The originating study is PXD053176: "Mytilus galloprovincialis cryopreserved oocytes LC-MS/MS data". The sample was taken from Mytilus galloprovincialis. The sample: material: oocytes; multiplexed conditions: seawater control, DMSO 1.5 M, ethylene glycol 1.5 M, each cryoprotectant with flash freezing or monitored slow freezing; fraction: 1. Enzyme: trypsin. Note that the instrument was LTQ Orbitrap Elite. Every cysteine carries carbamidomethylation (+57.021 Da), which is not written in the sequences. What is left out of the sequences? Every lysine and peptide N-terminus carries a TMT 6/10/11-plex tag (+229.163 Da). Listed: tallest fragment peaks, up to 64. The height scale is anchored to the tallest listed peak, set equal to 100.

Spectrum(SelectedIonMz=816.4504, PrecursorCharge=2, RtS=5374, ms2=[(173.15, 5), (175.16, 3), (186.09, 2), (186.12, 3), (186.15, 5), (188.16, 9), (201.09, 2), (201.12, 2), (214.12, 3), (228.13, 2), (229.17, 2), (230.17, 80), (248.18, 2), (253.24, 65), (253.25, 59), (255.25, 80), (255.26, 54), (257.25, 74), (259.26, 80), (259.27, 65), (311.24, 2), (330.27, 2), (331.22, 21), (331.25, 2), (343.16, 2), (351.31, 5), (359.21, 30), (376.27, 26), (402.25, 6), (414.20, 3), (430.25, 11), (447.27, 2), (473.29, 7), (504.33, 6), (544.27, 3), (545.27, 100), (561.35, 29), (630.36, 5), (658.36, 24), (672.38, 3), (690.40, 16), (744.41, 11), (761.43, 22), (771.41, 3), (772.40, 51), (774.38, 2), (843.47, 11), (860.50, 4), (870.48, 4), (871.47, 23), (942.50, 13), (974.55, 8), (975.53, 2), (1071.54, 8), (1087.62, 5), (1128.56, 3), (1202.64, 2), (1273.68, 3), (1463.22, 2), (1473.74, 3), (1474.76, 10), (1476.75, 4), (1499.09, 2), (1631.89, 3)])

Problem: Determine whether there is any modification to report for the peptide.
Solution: No, none.

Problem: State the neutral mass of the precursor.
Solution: 1630.886 Da, which is the difference m/z − 1.00728 multiplied by 2.

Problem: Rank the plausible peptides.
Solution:
1. EADINVAEGQK (prob. 99%)

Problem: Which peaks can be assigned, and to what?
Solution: 376.27 y1, 504.33 y2, 561.35 y3, 690.40 y4, 761.43 y5, 860.50 y6, 974.55 y7, 1087.62 y8, 359.21 b1, 430.25 b2, 545.27 b3, 658.36 b4, 772.40 b5, 871.47 b6, 942.50 b7, 1071.54 b8, 1128.56 b9, 672.38 y4-H2O, 744.41 y5-NH3, 843.47 y6-NH3, 331.22 a1, 402.25 a2, 630.36 a4, 1631.89 parent, 343.16 internal-DIN, 414.20 internal-ADIN, 230.17 tag ion

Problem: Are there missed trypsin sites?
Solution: Zero.

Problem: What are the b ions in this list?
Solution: b1, b2, b3, b4, b5, b6, b7, b8 and b9.